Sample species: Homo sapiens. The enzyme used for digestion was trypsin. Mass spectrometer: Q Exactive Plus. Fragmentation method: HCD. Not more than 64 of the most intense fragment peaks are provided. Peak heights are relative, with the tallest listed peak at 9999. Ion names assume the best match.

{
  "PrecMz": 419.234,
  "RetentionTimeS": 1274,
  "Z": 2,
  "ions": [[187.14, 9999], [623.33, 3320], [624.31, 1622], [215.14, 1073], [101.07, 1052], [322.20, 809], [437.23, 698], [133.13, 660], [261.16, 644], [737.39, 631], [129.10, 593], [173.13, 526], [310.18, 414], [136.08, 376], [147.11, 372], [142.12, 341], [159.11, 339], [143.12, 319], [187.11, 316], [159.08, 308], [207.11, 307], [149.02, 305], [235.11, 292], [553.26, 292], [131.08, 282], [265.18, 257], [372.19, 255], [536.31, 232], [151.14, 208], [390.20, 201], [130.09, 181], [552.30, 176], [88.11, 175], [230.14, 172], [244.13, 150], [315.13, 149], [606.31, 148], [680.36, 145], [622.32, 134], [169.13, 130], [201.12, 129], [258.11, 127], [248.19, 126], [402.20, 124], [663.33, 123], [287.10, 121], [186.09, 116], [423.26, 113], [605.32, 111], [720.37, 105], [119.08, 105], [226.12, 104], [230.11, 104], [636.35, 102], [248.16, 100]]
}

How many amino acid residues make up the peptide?
8 residues in total.

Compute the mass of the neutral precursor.
Subtract 1.00728 from the m/z and multiply the result by 2: 836.453 Da.

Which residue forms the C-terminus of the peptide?
Lysine, written K.

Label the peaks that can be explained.
y1 151.14
y2 265.18
y3 322.20
y4 437.23
y6 623.33
b2 215.14
y1-H2O 133.13
y2-NH3 248.16
y6-H2O 605.32
a2 187.14
int(SV-CO) 159.11
int(IS-CO) 173.13
int(SV) 187.11
int(IS) 201.12
int(DGN) 287.10

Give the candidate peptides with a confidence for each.
TISVDGNK[Label:2H(4)] 0.99

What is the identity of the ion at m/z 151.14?
The signal at m/z 151.14 corresponds to y1, namely the last residue (K), charge 1+.

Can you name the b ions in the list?
b2.